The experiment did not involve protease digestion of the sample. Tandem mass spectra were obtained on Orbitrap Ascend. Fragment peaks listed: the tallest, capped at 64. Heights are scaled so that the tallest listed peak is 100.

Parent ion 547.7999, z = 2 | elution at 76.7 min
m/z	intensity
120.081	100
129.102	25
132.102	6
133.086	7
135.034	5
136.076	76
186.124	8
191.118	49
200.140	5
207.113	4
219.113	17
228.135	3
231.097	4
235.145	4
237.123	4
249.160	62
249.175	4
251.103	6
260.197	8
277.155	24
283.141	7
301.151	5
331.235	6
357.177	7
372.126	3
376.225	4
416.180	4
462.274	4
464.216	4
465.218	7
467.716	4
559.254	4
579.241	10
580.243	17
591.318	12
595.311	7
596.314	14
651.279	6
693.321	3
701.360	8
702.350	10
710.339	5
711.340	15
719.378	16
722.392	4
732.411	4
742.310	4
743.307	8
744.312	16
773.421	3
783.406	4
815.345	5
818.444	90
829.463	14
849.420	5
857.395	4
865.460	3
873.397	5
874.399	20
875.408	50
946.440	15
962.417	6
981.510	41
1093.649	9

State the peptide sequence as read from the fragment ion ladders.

Neutral mass 1093.585 Da (precursor m/z 547.7999, 2+).

Take water plus a proton (19.018) as the start and read the y series from the C-terminus:
y1 132.102: +113.084 = L/I
y2 260.197: +128.095 = K
y3 331.235: +71.038 = A
y4 462.274: +131.039 = M
y5 591.318: +129.044 = E
y6 719.378: +128.060 = Q
y7 818.444: +99.066 = V
y8 981.510: +163.066 = Y
Spacing between the final y ion and MH+: 113.08 = L/I

In the b series, reading runs from the N-terminus and begins at a proton (1.007):
b2 277.155: +276.148 = a gap consistent with L/I + Y
b3 376.225: +99.070 = V

The spectrum is assigned to IYVQEMAKL, calculated mass 1093.584 Da. The steps do not tell L from I, so the letters chosen there are not shown by the ladders.

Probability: 99%
Fragment ions: 818.444 y7; 136.076 immonium Y; 249.160 a2; 981.510 y8; 277.155 b2; 719.378 y6; 591.318 y5; 702.350 y6-NH3; 260.197 y2; 701.360 y6-H2O; 357.177 VQE internal; 331.235 y3; 132.102 y1; 200.140 AK internal; 462.274 y4; 376.225 b3; 228.135 VQ internal